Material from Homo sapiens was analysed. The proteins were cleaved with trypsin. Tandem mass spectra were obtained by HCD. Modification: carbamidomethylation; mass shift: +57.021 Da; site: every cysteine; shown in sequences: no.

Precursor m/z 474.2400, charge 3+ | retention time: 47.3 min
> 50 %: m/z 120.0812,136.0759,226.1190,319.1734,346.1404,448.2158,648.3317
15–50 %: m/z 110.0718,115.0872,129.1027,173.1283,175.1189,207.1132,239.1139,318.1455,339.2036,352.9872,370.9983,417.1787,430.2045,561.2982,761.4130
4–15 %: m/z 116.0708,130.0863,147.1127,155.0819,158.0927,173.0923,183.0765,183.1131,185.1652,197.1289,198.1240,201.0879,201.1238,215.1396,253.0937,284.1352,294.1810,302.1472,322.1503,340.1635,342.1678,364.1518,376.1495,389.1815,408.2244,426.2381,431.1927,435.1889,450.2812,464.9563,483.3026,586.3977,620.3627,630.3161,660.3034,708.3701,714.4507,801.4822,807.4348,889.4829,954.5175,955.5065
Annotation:
- 175.1189: y1 +R
- 319.1734: y3 +GS
- 448.2158: y4 +E
- 561.2982: y5 +L
- 648.3317: y6 +S
- 761.4130: y7 +I
- 889.4829: y8 +Q
- 201.0879: b2 +EA
- 364.1518: b3 +Y
- 435.1889: b4 +A
- 660.3034: b6 +PQ
- 158.0927: y1-NH3
- 302.1472: y3-NH3
- 430.2045: y4-H2O
- 431.1927: y4-NH3
- 630.3161: y6-H2O
- 183.0765: b2-H2O
- 346.1404: b3-H2O
- 417.1787: b4-H2O
- 173.0923: a2
- 173.1283: internal IS-CO
- 183.1131: internal IS-H2O
- 198.1240: internal PQ-CO
- 201.1238: internal IS
- 226.1190: internal PQ
- 339.2036: internal PQI
- 426.2381: internal PQIS
- 136.0759: Imm-Y
Candidates:
1. EAYAPQISLEGSR - secure
Formula: C61H97N17O22 | Precursor error: -0.9 ppm | Share of listed intensity explained: 67% | Cleavages seen: 10 of 12 | Source protein: Granule associated Rac and RHOG effector protein 1 (GARRE1, O15063) | Protein positions: 433-445 | Species: Homo sapiens | Observed mass: 1419.698 Da | Order not shown by the fragments: E1-A2, G11-S12